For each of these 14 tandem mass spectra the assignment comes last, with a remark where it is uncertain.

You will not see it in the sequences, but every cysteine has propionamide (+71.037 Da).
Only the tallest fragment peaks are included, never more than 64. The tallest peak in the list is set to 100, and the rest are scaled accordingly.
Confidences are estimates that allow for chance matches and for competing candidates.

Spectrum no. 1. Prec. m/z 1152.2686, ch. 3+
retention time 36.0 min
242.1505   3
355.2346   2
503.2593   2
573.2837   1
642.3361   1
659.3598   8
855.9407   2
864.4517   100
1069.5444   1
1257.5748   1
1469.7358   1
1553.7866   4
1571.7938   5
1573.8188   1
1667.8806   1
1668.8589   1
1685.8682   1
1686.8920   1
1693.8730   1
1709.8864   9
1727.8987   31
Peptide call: DQAVQALRMHGLPRPGAQM[+15.9949]LLRQHEEEISK (0.25) / DQAVQALRM[+15.9949]HGLPRPGAQMLLRQHEEEISK (0.15)
Measured neutral mass: 3453.784 Da
Fragment assignments, taking the likeliest candidate: 855.9407 [b16-NH3 2+] | 864.4517 [b16 2+] | 1573.8188 [b14] | 1709.8864 [b16-H2O] | 1727.8987 [b16]

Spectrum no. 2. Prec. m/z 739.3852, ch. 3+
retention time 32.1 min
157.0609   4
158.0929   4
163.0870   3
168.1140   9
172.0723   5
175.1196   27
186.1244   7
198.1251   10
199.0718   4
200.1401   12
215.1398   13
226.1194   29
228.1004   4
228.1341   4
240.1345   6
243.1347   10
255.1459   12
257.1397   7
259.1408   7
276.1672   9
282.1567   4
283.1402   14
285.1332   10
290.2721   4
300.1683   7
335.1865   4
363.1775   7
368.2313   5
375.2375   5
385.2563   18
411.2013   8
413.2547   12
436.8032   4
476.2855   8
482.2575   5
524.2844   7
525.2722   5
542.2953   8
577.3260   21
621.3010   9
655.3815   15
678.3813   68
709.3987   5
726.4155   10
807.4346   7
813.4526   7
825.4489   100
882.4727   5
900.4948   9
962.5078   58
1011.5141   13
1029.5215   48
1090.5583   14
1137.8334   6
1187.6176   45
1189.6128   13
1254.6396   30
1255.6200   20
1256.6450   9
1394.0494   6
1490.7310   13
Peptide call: KGNIELASSEPQHFTTTVTR (0.99)
Matched intensity: 84% | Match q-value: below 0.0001 | Protein match: LIM and calponin homology domains-containing protein 1 (LIMCH1, Q9UPQ0) | Taxon: Homo sapiens | Measured neutral mass: 2215.134 Da
Fragment assignments: 158.0929 [y1-NH3] | 168.1140 [b2-H2O] | 172.0723 [internal-GN] | 175.1196 [y1] | 186.1244 [b2] | 198.1251 [b4-H2O 2+] | 200.1401 [internal-NI-CO] | 215.1398 [internal-IE-CO] | 226.1194 [internal-PQ] | 228.1341 [internal-NI] | 243.1347 [internal-IE] | 257.1397 [internal-HF-CO] | 259.1408 [y2-NH3] | 276.1672 [y2] | 282.1567 [b3-H2O] | 283.1402 [b3-NH3] | 285.1332 [internal-HF] | 300.1683 [b3] | 363.1775 [internal-PQH] | 375.2375 [y3] | 385.2563 [a4] | 413.2547 [b4] | 476.2855 [y4] | 524.2844 [b5-H2O] | 525.2722 [b5-NH3] | 542.2953 [b5] | 577.3260 [y5] | 655.3815 [b6] | 678.3813 [y6] | 709.3987 [b7-NH3] | 726.4155 [b7] | 807.4346 [y7-H2O] | 813.4526 [b8] | 825.4489 [y7] | 882.4727 [b9-H2O] | 962.5078 [y8] | 1011.5141 [b10-H2O] | 1029.5215 [b10] | 1090.5583 [y9] | 1187.6176 [y10] | 1254.6396 [b12] | 1490.7310 [y13]

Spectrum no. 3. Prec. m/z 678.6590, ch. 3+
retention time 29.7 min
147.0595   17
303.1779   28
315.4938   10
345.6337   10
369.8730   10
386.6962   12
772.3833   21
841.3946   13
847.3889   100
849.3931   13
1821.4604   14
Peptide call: KAEAATEACQLPTSSGDAGR (0.60)
Measured neutral mass: 2032.955 Da
Fragment assignments: 303.1779 [y3] | 386.6962 [b8 2+] | 772.3833 [b8] | 847.3889 [y9]

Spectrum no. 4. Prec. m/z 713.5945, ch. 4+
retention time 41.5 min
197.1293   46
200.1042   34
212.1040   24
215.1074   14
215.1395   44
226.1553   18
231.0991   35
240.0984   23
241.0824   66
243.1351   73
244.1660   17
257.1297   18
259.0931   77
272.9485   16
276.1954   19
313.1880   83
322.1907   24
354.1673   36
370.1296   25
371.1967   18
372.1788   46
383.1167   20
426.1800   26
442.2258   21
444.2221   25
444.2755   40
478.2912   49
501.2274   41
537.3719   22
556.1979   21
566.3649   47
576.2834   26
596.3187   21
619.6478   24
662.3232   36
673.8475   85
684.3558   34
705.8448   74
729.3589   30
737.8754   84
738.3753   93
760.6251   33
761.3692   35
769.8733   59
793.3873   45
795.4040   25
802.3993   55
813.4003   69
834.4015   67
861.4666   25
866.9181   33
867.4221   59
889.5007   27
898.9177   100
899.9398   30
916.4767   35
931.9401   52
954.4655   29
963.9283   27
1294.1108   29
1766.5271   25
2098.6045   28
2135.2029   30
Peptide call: IAQLEEELEEEQSNM[+15.9949]ELLNDRFR (0.90)
Matched intensity: 46% | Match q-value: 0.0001 | Protein match: Myosin-10 (MYH10, P35580) | Taxon: Homo sapiens | Measured neutral mass: 2850.349 Da
Fragment assignments: 313.1880 [b3] | 322.1907 [y2] | 354.1673 [internal-LEE-H2O] | 372.1788 [internal-LEE] | 478.2912 [y3] | 576.2834 [y4-NH3] | 662.3232 [y10 2+] | 673.8475 [y11-CH4SO 2+] | 684.3558 [b6] | 705.8448 [y11 2+] | 737.8754 [y12-CH4SO 2+] | 738.3753 [y12-CH4SO 2+ iso1] | 761.3692 [y12-NH3 2+] | 769.8733 [y12 2+] | 802.3993 [y13-CH4SO 2+] | 813.4003 [b7] | 834.4015 [y13 2+] | 866.9181 [y14-CH4SO 2+] | 867.4221 [y14-CH4SO 2+ iso1] | 898.9177 [y14 2+]

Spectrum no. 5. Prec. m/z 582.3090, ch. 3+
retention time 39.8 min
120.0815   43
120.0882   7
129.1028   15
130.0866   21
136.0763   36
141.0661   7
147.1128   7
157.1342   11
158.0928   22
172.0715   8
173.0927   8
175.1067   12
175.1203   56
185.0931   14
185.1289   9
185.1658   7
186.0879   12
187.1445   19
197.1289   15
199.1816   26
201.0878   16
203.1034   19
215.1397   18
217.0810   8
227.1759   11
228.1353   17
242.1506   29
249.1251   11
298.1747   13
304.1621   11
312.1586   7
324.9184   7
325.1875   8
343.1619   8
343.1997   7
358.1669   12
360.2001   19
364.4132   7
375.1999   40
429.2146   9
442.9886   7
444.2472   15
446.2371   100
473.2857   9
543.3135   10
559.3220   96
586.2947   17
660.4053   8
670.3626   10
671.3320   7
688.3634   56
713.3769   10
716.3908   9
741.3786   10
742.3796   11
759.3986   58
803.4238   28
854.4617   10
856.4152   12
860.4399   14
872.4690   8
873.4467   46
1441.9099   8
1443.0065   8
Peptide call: TTLQVDTLNAELAAER (0.99)
Matched intensity: 69% | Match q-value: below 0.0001 | Protein match: Myosin-10 (MYH10, P35580) | Taxon: Homo sapiens | Measured neutral mass: 1743.905 Da
Fragment assignments: 157.1342 [internal-LA-CO] | 158.0928 [y1-NH3] | 173.0927 [internal-AE-CO] | 175.1067 [a2] | 175.1203 [y1] | 185.0931 [b2-H2O] | 185.1289 [internal-LA] | 186.0879 [internal-NA] | 187.1445 [internal-TL-CO] | 197.1289 [internal-TL-H2O] | 201.0878 [internal-AE] | 203.1034 [b2] | 215.1397 [internal-TL] | 217.0810 [internal-DT] | 228.1353 [internal-QV] | 242.1506 [internal-LQ] | 298.1747 [b3-H2O] | 304.1621 [y2] | 325.1875 [internal-TLQ-H2O] | 343.1619 [internal-QVD] | 343.1997 [internal-TLQ] | 375.1999 [y3] | 429.2146 [y4-NH3] | 444.2472 [b4] | 446.2371 [y4] | 543.3135 [b5] | 559.3220 [y5] | 671.3320 [y6-NH3] | 688.3634 [y6] | 741.3786 [b7-H2O] | 742.3796 [y7-NH3] | 759.3986 [b7] | 854.4617 [b8-H2O] | 856.4152 [y8-NH3] | 872.4690 [b8] | 873.4467 [y8]

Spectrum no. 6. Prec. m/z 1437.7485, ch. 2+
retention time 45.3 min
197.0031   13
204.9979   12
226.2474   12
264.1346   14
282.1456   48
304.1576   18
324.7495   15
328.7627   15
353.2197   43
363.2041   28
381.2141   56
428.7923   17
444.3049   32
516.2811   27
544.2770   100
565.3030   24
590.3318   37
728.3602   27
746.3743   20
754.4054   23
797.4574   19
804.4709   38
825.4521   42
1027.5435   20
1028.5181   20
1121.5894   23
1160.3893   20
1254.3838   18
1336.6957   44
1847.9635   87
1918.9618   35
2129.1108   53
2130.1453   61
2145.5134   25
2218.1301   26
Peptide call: TTPPSVYPLAPGSAAQTNSMVTLGCLVK (0.90)
Matched intensity: 57% | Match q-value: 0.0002 | Measured neutral mass: 2873.482 Da
Fragment assignments: 282.1456 [b3-H2O] | 381.2141 [internal-PPSV] | 516.2811 [y4-NH3] | 544.2770 [internal-PPSVY] | 565.3030 [b6-H2O] | 590.3318 [y5] | 728.3602 [b7-H2O] | 746.3743 [b7] | 804.4709 [y7] | 1027.5435 [b10] | 1121.5894 [y10] | 1336.6957 [y12] | 1847.9635 [y18] | 1918.9618 [y19] | 2129.1108 [y21]

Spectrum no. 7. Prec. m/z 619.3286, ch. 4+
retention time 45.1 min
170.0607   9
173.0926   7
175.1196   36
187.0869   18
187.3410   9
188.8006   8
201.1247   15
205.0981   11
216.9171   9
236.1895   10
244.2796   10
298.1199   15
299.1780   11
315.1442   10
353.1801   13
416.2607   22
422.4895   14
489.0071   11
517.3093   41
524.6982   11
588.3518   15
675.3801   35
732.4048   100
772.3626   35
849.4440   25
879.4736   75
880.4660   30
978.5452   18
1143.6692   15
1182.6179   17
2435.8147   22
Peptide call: KNREEDPSLLWQVFGSATGLAR (0.90)
Matched intensity: 64% | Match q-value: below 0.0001 | Protein match: Voltage-dependent calcium channel subunit alpha-2/delta-1 (CACNA2D1, P54289) | Taxon: Homo sapiens | Measured neutral mass: 2473.285 Da
Fragment assignments: 173.0926 [internal-AT] | 175.1196 [y1] | 201.1247 [internal-SL] | 205.0981 [internal-FG] | 315.1442 [internal-WQ] | 416.2607 [y4] | 517.3093 [y5] | 588.3518 [y6] | 675.3801 [y7] | 732.4048 [y8] | 772.3626 [b6] | 879.4736 [y9] | 978.5452 [y10] | 1182.6179 [b10]

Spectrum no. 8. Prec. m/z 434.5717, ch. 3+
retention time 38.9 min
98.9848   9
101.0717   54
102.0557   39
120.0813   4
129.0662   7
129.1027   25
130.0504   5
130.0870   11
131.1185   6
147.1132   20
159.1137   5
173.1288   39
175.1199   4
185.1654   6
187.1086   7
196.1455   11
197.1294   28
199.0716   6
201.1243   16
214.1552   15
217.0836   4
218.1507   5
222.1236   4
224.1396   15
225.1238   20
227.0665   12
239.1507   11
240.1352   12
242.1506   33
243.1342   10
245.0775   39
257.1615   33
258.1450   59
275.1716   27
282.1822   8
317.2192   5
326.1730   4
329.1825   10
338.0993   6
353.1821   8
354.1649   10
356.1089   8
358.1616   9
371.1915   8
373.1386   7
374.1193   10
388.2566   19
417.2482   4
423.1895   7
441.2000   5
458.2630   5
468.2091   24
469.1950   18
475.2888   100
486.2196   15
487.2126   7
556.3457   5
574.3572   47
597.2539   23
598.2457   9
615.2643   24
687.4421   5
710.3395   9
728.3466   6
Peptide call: QLEDELVSLQK (0.99)
Matched intensity: 83% | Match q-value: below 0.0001 | Protein match: Tropomyosin alpha-1 chain (TPM1, P09493) | Taxon: Homo sapiens | Measured neutral mass: 1300.693 Da
Fragment assignments: 101.0717 [a1] | 102.0557 [imm. E] | 129.1027 [y1-H2O] | 130.0870 [y1-NH3] | 147.1132 [y1] | 159.1137 [internal-VS-CO] | 173.1288 [internal-SL-CO] | 187.1086 [internal-VS] | 201.1243 [internal-SL] | 214.1552 [a2] | 217.0836 [internal-ED-CO] | 224.1396 [b2-H2O] | 225.1238 [b2-NH3] | 227.0665 [internal-ED-H2O] | 242.1506 [b2] | 243.1342 [internal-LE] | 245.0775 [internal-ED] | 257.1615 [y2-H2O] | 258.1450 [y2-NH3] | 275.1716 [y2] | 329.1825 [internal-SLQ] | 353.1821 [b3-H2O] | 354.1649 [b3-NH3] | 356.1089 [internal-EDE-H2O] | 358.1616 [internal-LED] | 371.1915 [b3] | 374.1193 [internal-EDE] | 388.2566 [y3] | 458.2630 [y4-NH3] | 468.2091 [b4-H2O] | 469.1950 [b4-NH3] | 475.2888 [y4] | 486.2196 [b4] | 556.3457 [y5-H2O] | 574.3572 [y5] | 597.2539 [b5-H2O] | 615.2643 [b5] | 687.4421 [y6] | 710.3395 [b6-H2O] | 728.3466 [b6]

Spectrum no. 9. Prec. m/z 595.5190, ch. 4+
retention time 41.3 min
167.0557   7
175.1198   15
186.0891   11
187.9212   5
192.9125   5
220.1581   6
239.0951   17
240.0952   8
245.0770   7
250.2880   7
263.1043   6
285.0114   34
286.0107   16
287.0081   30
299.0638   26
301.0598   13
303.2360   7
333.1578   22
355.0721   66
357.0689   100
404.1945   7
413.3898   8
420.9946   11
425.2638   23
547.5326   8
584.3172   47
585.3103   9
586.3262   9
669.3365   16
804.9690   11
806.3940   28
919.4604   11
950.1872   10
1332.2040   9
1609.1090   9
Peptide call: NAFACFDEEASGFIHEDHLR (0.90)
Matched intensity: 20% | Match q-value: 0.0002 | Protein match: Myosin regulatory light polypeptide 9 (MYL9, P24844) | Taxon: Homo sapiens | Measured neutral mass: 2378.047 Da
Fragment assignments: 175.1198 [y1] | 186.0891 [b2] | 333.1578 [b3] | 404.1945 [b4] | 425.2638 [y3] | 669.3365 [y5] | 806.3940 [y6]

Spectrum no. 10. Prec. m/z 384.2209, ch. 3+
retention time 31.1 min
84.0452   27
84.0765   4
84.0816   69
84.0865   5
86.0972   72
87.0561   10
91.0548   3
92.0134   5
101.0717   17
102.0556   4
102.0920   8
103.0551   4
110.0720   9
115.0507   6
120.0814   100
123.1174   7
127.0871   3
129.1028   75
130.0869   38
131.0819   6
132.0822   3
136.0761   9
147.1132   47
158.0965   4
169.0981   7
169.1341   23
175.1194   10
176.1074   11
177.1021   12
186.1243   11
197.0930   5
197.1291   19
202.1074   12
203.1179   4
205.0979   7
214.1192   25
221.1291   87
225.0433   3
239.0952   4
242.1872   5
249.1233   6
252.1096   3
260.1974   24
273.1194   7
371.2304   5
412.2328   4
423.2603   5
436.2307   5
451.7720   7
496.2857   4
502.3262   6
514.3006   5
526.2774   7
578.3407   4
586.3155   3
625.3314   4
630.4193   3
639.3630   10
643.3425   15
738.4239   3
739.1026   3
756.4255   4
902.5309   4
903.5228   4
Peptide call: TFGGGTKLEIK (0.99)
Matched intensity: 68% | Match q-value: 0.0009 | Measured neutral mass: 1149.641 Da
Fragment assignments: 84.0452 [imm. E-H2O] | 84.0816 [imm. K-NH3] | 86.0972 [imm. L/I] | 87.0561 [internal-GG-CO] | 102.0556 [imm. E] | 115.0507 [internal-GG] | 120.0814 [imm. F] | 129.1028 [y1-H2O] | 130.0869 [y1-NH3] | 147.1132 [y1] | 177.1021 [internal-FG-CO] | 205.0979 [internal-FG] | 221.1291 [a2] | 242.1872 [y2-H2O] | 249.1233 [b2] | 260.1974 [y2] | 273.1194 [internal-GGGT] | 371.2304 [y3-H2O] | 423.2603 [y8 2+] | 451.7720 [y9 2+] | 502.3262 [y4] | 630.4193 [y5] | 902.5309 [y9]

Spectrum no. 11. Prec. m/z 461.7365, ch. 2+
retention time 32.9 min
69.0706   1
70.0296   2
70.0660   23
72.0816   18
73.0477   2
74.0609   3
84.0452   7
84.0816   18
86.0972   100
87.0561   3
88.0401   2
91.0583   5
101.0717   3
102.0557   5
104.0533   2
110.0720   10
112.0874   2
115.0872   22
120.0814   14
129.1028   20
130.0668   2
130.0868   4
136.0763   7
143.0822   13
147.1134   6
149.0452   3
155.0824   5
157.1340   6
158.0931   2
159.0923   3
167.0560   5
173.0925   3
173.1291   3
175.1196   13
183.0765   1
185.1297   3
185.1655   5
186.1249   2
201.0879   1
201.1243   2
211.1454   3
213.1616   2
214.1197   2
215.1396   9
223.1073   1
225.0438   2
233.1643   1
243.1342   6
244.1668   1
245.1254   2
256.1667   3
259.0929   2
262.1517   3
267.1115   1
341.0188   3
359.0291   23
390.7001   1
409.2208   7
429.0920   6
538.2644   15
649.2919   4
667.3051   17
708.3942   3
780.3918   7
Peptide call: AALEEFSR (0.99)
Matched intensity: 55% | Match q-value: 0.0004 | Protein match: SWI/SNF complex subunit SMARCC1 (SMARCC1, Q92922) | Taxon: Homo sapiens | Measured neutral mass: 921.458 Da
Fragment assignments: 84.0452 [imm. E-H2O] | 86.0972 [imm. L/I] | 102.0557 [imm. E] | 112.0874 [imm. R-NH3] | 115.0872 [a2] | 120.0814 [imm. F] | 143.0822 [b2] | 157.1340 [internal-AL-CO] | 158.0931 [y1-NH3] | 175.1196 [y1] | 185.1297 [internal-AL] | 215.1396 [internal-LE-CO] | 243.1342 [internal-LE] | 245.1254 [y2-NH3] | 256.1667 [b3] | 259.0929 [internal-EE] | 262.1517 [y2] | 390.7001 [y6 2+] | 409.2208 [y3] | 538.2644 [y4] | 649.2919 [y5-H2O] | 667.3051 [y5] | 780.3918 [y6]

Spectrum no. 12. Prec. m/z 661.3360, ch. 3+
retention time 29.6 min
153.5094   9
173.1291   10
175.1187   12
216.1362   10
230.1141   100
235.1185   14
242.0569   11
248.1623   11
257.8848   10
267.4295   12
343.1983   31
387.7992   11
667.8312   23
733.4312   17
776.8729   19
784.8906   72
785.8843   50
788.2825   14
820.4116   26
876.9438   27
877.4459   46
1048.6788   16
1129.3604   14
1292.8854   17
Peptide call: QTLATPPMGDVHIAIM[+15.9949]DR (0.30) / QTLATPPM[+15.9949]GDVHIAIMDR (0.25)
Measured neutral mass: 1980.986 Da
Fragment assignments, taking the likeliest candidate: 175.1187 [y1] | 230.1141 [b2] | 343.1983 [b3] | 784.8906 [y14 2+] | 820.4116 [y15 2+] | 876.9438 [y16 2+] | 877.4459 [y16 2+ iso1]

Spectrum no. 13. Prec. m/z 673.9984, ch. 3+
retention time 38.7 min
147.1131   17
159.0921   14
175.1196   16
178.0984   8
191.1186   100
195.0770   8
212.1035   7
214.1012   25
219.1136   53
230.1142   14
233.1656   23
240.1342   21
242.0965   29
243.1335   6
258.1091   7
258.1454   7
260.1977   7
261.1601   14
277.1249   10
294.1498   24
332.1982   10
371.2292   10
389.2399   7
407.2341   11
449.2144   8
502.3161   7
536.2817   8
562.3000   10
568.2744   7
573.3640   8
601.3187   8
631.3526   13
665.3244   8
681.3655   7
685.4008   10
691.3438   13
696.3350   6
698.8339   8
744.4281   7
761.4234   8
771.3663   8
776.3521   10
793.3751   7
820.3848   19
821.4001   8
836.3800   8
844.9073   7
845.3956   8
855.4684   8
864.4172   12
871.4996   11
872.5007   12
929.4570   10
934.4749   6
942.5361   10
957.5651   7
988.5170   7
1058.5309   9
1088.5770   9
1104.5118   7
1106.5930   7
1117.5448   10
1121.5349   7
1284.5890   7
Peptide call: AFLFEKYQEAQEEIM[+15.9949]K (0.99)
Matched intensity: 41% | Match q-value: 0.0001 | Protein match: Ankycorbin (RAI14, Q9P0K7) | Taxon: Homo sapiens | Measured neutral mass: 2018.973 Da
Fragment assignments: 147.1131 [y1] | 191.1186 [a2] | 219.1136 [b2] | 277.1249 [y2-NH3] | 294.1498 [y2] | 332.1982 [b3] | 407.2341 [y3] | 536.2817 [y4] | 601.3187 [y5-CH4SO] | 665.3244 [y5] | 771.3663 [y12 2+] | 776.3521 [y6-NH3] | 793.3751 [y6] | 836.3800 [y13-NH3 2+] | 844.9073 [y13 2+] | 864.4172 [y7] | 929.4570 [y8-CH4SO] | 1104.5118 [y9-NH3] | 1121.5349 [y9] | 1284.5890 [y10]

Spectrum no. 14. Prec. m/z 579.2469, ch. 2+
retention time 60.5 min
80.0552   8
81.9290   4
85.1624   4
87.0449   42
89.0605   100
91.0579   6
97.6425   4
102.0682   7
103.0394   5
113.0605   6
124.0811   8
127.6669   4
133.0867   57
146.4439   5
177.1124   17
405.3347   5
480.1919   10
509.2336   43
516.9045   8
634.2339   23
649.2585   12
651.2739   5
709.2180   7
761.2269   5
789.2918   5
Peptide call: NHMHEM[+15.9949]SQK (0.35) / NHM[+15.9949]HEMSQK (0.25)
Measured neutral mass: 1156.479 Da
Fragment assignments, taking the likeliest candidate: 509.2336 [y4] | 649.2585 [b5]

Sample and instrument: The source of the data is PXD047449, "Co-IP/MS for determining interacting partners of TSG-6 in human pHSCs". Material from Homo sapiens was analysed. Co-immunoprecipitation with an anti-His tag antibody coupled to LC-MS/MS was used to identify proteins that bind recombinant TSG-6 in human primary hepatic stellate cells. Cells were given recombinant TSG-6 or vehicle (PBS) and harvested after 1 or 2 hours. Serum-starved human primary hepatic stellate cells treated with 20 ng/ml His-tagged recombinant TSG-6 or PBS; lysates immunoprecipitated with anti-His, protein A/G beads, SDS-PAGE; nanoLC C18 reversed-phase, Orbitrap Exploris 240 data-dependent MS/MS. Conditions of this sample: material: primary hepatic stellate cells; treatment: vehicle (PBS); time: 1 h; extract: anti-His tag co-immunoprecipitation. The enzyme used for digestion was trypsin. Tandem mass spectra were obtained by HCD.